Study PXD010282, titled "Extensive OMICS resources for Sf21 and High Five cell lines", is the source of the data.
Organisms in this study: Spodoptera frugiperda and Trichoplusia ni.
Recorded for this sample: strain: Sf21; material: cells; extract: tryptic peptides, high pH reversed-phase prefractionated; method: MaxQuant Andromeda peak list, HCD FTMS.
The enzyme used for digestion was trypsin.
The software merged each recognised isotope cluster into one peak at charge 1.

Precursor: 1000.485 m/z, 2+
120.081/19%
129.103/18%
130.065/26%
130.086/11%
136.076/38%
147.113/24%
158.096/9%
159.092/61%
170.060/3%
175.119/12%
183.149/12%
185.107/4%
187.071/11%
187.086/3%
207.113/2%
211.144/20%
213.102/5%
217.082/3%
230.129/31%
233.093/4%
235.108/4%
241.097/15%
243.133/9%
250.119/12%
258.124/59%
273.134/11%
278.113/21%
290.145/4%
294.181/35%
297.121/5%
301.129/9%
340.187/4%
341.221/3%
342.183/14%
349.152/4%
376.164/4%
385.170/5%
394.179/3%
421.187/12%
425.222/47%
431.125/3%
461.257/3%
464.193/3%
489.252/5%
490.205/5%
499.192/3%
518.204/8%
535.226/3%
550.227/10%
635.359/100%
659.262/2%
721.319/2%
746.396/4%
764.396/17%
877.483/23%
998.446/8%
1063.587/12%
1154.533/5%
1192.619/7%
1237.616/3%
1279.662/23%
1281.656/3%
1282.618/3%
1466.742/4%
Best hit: WAYNWSESVLEPIMFK (prob. 99%)
Mods: none
Bonds covered: 12 of 15
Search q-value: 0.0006
Peak assignments:
120.081,Imm-F
129.103,y1-H2O
130.086,y1-NH3
136.076,Imm-Y
147.113,y1
159.092,Imm-W
183.149,int. PI-CO
207.113,int. AY-CO
211.144,int. PI
217.082,int. SE
230.129,a2
235.108,int. AY
243.133,int. LE
250.119,int. YN-CO
258.124,b2
273.134,int. NW-CO
278.113,int. YN
294.181,y2
301.129,int. NW
340.187,int. LEP
342.183,int. PIM
349.152,int. AYN
421.187,b3
425.222,y3
464.193,int. YNW
489.252,int. PIMF
518.204,b4-NH3
535.226,b4
635.359,y5
746.396,y6-H2O
764.396,y6
877.483,y7
1063.587,y9
1192.619,y10
1279.662,y11